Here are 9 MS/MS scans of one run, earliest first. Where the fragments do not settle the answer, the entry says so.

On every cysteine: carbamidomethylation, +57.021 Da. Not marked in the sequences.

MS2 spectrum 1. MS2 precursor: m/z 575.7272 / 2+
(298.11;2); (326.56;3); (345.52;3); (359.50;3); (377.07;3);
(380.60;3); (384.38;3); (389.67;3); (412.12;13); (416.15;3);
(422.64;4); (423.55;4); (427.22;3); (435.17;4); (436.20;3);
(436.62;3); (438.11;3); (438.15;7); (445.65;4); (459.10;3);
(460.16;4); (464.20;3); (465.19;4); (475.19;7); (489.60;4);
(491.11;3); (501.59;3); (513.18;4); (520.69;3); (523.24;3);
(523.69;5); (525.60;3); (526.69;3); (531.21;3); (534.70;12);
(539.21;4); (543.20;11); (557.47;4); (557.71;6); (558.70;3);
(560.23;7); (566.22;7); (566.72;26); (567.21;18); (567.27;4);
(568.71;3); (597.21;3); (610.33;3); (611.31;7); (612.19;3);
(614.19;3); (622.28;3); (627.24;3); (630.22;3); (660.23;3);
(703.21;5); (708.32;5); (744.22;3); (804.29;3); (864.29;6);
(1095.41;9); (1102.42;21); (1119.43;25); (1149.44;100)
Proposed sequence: not identified

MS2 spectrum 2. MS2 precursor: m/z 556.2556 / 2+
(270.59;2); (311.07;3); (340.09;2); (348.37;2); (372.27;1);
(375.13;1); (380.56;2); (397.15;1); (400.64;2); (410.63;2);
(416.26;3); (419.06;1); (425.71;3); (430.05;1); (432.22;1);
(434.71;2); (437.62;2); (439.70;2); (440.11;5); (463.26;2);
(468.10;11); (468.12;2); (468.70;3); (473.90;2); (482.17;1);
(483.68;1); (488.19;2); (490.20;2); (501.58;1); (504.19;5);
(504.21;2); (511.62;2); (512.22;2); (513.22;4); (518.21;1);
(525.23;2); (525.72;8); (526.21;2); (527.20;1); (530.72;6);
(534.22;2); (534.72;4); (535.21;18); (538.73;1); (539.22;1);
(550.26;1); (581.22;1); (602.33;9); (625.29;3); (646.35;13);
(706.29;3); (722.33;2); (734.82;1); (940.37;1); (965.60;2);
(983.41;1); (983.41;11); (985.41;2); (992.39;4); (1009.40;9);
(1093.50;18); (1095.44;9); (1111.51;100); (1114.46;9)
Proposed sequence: none found

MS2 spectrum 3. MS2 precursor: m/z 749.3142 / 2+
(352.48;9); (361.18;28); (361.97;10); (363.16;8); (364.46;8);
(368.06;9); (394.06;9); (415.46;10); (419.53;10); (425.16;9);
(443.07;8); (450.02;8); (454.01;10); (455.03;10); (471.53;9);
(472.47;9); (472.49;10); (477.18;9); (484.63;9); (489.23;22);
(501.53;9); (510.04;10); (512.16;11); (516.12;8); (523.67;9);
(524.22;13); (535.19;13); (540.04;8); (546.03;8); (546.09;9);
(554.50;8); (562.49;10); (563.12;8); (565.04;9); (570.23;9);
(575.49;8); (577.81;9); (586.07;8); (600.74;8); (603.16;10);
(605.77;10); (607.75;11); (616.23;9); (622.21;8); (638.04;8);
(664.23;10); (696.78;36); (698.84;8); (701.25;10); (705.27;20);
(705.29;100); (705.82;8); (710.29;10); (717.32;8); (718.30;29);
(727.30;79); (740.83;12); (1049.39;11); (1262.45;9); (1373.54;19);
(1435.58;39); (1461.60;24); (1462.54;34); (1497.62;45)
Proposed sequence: no peptide assigned

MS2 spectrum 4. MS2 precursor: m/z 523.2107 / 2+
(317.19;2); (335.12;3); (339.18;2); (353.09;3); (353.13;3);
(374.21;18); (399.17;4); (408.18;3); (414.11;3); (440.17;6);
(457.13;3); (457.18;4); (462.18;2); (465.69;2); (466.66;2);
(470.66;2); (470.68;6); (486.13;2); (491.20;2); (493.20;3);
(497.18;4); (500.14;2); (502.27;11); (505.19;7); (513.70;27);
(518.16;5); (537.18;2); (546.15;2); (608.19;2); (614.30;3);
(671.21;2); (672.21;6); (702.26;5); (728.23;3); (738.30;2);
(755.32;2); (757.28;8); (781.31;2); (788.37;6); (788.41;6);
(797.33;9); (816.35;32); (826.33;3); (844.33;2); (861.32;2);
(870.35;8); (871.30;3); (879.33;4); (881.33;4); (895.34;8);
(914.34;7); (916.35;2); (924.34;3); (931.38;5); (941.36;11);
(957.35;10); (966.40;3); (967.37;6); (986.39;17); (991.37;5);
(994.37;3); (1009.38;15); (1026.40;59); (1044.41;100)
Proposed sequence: none found

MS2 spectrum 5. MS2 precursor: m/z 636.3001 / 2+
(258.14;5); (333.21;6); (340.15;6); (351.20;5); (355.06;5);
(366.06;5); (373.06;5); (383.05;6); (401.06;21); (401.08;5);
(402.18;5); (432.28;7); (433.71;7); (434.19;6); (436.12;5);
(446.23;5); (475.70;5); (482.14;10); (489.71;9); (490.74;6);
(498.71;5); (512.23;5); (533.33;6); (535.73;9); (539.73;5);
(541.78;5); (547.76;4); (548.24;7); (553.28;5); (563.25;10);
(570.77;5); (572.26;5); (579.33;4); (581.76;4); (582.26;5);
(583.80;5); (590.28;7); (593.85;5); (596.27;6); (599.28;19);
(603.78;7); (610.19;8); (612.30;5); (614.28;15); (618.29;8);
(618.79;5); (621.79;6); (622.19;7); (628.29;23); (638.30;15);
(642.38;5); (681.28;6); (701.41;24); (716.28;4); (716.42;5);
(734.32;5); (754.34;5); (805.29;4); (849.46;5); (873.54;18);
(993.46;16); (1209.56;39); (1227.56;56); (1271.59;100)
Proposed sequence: none found

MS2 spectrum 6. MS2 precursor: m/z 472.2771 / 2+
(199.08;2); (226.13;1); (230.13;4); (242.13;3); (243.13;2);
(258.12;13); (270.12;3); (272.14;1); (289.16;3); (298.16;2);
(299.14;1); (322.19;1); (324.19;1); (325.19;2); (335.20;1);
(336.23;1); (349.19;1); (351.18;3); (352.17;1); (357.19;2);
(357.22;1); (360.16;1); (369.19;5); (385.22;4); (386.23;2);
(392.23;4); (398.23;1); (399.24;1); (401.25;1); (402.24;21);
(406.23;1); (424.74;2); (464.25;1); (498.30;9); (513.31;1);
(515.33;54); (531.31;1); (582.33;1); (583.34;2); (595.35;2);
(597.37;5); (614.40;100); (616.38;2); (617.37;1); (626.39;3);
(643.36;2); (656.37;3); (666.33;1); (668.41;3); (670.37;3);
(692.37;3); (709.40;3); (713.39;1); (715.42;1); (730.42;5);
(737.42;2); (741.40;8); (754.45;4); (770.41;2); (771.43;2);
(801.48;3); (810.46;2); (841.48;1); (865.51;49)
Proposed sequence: unassigned

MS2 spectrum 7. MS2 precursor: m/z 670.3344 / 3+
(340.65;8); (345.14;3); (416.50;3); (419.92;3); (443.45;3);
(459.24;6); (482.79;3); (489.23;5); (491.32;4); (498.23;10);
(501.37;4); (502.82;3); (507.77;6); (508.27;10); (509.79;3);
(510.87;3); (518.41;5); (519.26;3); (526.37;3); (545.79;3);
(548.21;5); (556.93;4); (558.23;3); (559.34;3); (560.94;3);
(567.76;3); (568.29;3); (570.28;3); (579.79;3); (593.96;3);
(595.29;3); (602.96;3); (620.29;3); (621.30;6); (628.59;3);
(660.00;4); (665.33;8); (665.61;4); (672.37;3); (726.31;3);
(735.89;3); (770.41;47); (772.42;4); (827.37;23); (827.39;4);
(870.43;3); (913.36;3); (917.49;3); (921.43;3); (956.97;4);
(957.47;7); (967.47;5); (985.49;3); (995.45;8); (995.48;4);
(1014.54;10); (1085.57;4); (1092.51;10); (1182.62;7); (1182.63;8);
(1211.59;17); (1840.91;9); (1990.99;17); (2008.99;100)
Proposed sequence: unassigned

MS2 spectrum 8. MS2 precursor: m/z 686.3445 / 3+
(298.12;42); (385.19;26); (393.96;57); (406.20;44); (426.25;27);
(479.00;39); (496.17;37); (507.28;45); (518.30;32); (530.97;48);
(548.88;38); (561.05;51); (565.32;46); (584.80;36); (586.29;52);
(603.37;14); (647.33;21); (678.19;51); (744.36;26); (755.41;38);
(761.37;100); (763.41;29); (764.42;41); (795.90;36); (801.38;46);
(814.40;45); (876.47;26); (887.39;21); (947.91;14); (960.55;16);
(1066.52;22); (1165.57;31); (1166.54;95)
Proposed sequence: EATDDPRLEGVLNEIETR
Estimated probability: 60%
Not ruled out: n/a
Peaks accounted for: 518.30 y4; 647.33 y5; 744.36 y6-NH3; 761.37 y6; 763.41 y13²⁺; 1165.57 b11-H2O; 1166.54 b11-NH3

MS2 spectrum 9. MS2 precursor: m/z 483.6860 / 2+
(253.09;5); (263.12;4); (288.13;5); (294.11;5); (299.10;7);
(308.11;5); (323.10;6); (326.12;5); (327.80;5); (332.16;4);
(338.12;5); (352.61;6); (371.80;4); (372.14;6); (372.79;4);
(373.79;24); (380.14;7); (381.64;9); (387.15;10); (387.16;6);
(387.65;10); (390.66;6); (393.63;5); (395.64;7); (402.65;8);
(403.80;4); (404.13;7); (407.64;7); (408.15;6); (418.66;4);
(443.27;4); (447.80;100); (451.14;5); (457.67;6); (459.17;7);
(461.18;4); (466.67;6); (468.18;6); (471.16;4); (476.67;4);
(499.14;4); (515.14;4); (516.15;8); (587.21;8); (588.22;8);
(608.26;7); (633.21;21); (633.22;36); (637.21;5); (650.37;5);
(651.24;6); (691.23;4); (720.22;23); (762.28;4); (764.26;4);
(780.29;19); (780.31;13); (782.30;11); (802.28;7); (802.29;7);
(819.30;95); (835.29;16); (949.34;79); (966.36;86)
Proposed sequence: unknown

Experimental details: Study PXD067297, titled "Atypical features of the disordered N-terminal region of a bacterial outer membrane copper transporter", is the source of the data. The analysed material came from Caulobacter vibrioides NA1000. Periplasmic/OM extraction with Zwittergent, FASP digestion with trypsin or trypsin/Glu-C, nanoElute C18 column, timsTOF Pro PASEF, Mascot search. Sample details: strain: NA1000; medium: PYE. The protein sample was treated with trypsin for digestion. Acquired on timsTOF Pro.